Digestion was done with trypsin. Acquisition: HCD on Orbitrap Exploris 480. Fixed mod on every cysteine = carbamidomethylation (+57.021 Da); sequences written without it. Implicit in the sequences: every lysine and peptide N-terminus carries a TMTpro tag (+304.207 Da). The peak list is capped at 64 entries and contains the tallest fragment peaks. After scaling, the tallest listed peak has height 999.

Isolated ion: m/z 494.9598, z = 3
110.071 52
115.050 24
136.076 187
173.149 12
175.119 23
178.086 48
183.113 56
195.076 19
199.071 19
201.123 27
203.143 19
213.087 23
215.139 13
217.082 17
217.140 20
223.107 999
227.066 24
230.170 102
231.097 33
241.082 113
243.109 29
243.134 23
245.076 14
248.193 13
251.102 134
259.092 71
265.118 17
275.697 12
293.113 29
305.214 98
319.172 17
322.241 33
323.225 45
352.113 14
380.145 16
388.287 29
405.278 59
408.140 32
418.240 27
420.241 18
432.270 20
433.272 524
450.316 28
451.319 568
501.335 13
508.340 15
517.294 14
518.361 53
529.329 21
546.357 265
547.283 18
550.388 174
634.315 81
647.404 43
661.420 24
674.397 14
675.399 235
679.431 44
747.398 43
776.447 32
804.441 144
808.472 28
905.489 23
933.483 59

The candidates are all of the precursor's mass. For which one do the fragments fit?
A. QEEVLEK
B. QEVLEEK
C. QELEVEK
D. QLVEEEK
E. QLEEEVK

Candidate E. Matched b and y ions per candidate: 2 for A, 2 for B, 6 for C, 3 for D and 10 for E.

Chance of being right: 99%
Peaks accounted for: 451.319: y_1+, 550.388: y_2+, 275.697: y_2++, 679.431: y_3+, 808.472: y_4+, 433.272: b_1+, 546.357: b_2+, 675.399: b_3+, 804.441: b_4+, 933.483: b_5+, 661.420: y_3-H2O+, 517.294: y_6-NH3++, 529.329: b_2-NH3+, 405.278: a_1+, 518.361: a_2+, 647.404: a_3+, 776.447: a_4+, 905.489: a_5+, 215.139: int(LE-CO), 231.097: int(EE-CO), 241.082: int(EE-H2O), 243.134: int(LE), 259.092: int(EE), 305.214: tag ion